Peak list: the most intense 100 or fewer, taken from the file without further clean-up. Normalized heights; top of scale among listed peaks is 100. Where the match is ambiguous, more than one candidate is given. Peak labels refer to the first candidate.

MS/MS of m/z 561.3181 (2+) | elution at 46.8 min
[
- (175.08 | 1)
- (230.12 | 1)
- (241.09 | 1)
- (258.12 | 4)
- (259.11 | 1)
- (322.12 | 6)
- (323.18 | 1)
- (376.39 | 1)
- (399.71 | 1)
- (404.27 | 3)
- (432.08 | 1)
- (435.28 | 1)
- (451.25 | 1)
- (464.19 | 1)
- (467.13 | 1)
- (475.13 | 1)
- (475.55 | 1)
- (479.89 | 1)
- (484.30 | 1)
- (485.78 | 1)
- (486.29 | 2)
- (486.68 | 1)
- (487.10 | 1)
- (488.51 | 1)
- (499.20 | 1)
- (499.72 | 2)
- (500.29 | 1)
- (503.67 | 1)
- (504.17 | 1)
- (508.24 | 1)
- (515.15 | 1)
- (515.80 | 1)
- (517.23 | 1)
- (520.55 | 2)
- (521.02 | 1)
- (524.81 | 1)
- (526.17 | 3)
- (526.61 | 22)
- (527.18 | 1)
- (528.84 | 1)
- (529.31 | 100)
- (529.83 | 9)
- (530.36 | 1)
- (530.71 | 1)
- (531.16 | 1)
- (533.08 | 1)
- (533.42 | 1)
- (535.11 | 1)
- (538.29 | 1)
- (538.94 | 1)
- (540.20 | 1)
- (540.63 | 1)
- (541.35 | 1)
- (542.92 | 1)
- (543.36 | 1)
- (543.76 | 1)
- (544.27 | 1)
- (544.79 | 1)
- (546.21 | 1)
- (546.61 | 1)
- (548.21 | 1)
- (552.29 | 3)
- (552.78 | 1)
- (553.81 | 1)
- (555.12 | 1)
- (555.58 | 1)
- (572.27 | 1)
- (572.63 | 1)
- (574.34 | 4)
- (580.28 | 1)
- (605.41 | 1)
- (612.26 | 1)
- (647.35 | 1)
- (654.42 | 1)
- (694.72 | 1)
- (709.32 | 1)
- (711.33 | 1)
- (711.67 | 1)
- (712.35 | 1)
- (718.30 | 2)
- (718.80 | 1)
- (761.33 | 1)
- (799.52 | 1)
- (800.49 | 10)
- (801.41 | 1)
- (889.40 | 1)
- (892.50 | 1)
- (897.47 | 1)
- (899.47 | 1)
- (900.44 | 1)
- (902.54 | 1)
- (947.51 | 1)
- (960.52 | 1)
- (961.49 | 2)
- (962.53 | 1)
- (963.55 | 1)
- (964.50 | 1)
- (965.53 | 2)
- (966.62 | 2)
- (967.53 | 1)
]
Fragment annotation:
322.12 → y2 +M[Oxidation]R
404.27 → b1 +[TMTpro]-V
574.34 → b3 +AV
800.49 → b5 +PE
552.29 → parent-H2O(2+)
801.41 → b5+i
Possible sequences:
1. [TMTpro]-VAVPEM[Oxidation]R (confidence 90%)
Modified residues: a TMTpro tag on the N-terminus and oxidation on M6; Calculated mass: 1120.6235 Da; Precursor error: -1.7 ppm; Share of listed intensity explained: 12%; Backbone bonds with an ion: 3 of 6; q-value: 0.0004; Measured neutral mass: 1120.622 Da

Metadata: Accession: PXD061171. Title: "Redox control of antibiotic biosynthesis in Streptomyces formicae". The sample is from Streptomyces formicae. Sample conditions: material: whole-cell biomass; medium: SFM agar; time: 5 days growth. Digestion protease: trypsin. Fragmentation: CID; instrument: Orbitrap Eclipse. Fragment m/z values are accurate only to about 0.5.